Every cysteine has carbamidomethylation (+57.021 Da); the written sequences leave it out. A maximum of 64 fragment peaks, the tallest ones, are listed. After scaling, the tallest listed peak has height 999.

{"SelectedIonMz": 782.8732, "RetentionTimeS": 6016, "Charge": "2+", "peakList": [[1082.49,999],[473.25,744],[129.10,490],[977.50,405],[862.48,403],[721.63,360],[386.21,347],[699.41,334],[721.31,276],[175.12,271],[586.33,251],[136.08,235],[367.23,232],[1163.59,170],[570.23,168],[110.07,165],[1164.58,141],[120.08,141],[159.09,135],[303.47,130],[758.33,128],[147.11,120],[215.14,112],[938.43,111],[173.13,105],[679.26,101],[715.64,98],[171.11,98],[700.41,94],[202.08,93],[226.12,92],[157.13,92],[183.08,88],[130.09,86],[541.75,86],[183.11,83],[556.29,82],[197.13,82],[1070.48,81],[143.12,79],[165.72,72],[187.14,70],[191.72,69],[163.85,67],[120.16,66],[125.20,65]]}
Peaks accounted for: 175.12: y(1) | 386.21: y(3) | 473.25: y(4) | 586.33: y(5) | 699.41: y(6) | 862.48: y(7) | 977.50: y(8) | 1163.59: y(9) | 183.08: b(2)-H2O | 570.23: b(5)-H2O | 202.08: int(SN) | 136.08: Y immonium | 159.09: W immonium
Leading candidate: EASNWDYLISPNR, probability 99%
Formula: C69H101N19O23
Precursor error: +0.0 ppm
Protein: CDP-glycerol:polyglycerol phosphate glycero-phosphotransferase (Poly(Glycerol phosphate) polymerase) (BATR1942_15755, A0ABN3ZEA7)
Protein's organism: Bacillus atrophaeus
Precursor neutral mass: 1563.732 Da
Residues whose order the peaks leave open: E1-N4, P11-N12

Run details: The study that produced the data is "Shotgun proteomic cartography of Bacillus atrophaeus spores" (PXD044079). Sample species: Bacillus atrophaeus ATCC 9372. Conditions of this sample: strain: ATCC 9372; material: spores; extract: SDS-PAGE single band, trypsin digest. For digestion, trypsin was used. Which instrument? Q Exactive HF.